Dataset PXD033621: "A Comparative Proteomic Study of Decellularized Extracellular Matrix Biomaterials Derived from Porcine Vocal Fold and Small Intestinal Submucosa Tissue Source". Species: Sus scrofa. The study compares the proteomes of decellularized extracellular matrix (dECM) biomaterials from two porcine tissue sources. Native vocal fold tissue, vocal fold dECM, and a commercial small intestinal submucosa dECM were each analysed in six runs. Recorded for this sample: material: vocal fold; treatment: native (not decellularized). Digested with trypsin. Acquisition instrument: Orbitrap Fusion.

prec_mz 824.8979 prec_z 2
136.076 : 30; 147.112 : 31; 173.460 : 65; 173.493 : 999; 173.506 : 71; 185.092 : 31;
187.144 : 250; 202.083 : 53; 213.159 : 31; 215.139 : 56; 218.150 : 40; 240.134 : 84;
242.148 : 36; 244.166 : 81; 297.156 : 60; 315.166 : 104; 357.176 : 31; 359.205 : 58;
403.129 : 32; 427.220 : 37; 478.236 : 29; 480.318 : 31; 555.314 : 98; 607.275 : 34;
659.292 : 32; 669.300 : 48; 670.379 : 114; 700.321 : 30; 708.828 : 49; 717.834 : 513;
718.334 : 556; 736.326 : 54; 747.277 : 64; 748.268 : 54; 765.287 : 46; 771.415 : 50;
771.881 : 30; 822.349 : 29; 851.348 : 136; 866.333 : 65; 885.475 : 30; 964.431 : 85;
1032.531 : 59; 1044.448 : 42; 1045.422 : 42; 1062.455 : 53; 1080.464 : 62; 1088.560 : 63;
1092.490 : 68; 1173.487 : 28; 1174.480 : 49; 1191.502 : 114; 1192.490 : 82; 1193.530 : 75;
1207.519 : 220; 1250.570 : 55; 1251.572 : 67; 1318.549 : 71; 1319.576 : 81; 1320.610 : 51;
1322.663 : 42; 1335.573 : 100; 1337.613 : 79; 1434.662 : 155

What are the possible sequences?
TLPSGC(cm)FNTPSIEKP (0.99)

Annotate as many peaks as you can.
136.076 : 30 n/a; 147.112 : 31 n/a; 173.460 : 65 n/a; 173.493 : 999 n/a; 173.506 : 71 n/a; 185.092 : 31 n/a;
187.144 : 250 a2; 202.083 : 53 n/a; 213.159 : 31 n/a; 215.139 : 56 b2; 218.150 : 40 n/a; 240.134 : 84 n/a;
242.148 : 36 n/a; 244.166 : 81 y2; 297.156 : 60 n/a; 315.166 : 104 n/a; 357.176 : 31 n/a; 359.205 : 58 n/a;
403.129 : 32 int PSGC(cm); 427.220 : 37 int PSIE; 478.236 : 29 n/a; 480.318 : 31 n/a; 555.314 : 98 y5-H2O; 607.275 : 34 n/a;
659.292 : 32 n/a; 669.300 : 48 y12 2+; 670.379 : 114 y6; 700.321 : 30 n/a; 708.828 : 49 y13-H2O 2+; 717.834 : 513 y13 2+;
718.334 : 556 y13 2+ 13C; 736.326 : 54 n/a; 747.277 : 64 n/a; 748.268 : 54 n/a; 765.287 : 46 n/a; 771.415 : 50 y7;
771.881 : 30 n/a; 822.349 : 29 n/a; 851.348 : 136 n/a; 866.333 : 65 n/a; 885.475 : 30 y8; 964.431 : 85 n/a;
1032.531 : 59 y9; 1044.448 : 42 n/a; 1045.422 : 42 n/a; 1062.455 : 53 n/a; 1080.464 : 62 n/a; 1088.560 : 63 n/a;
1092.490 : 68 n/a; 1173.487 : 28 n/a; 1174.480 : 49 n/a; 1191.502 : 114 n/a; 1192.490 : 82 n/a; 1193.530 : 75 y10;
1207.519 : 220 n/a; 1250.570 : 55 y11; 1251.572 : 67 y11 13C; 1318.549 : 71 n/a; 1319.576 : 81 y12-H2O; 1320.610 : 51 n/a;
1322.663 : 42 n/a; 1335.573 : 100 n/a; 1337.613 : 79 y12; 1434.662 : 155 y13

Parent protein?
Laminin subunit gamma-1 (LAMC1, A0A8D0REQ7), residues 1594 to 1608.